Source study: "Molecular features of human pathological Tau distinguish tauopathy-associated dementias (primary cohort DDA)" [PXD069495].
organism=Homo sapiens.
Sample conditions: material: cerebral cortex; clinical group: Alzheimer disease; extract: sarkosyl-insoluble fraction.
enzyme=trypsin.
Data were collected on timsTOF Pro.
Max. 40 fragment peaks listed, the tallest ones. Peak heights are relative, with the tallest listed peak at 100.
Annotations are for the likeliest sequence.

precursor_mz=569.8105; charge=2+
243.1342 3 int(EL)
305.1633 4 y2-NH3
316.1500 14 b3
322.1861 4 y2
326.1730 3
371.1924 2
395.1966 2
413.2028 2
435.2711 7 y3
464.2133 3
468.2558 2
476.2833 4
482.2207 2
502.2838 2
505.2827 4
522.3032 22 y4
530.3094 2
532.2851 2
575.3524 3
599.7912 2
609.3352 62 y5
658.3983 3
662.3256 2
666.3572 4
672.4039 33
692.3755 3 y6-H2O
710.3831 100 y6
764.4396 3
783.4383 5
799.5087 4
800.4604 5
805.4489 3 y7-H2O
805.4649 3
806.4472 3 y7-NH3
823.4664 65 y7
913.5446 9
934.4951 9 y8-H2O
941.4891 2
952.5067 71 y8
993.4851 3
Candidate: SVELTSSLFR, 99%
Mods: none; Calculated mass: 1137.6030 Da; Mass error: +3.0 ppm; Explained intensity: 77%; Bonds covered: 7 of 9; Organism: Homo sapiens; Order not fixed by the main ion series: S1-V2, F9-R10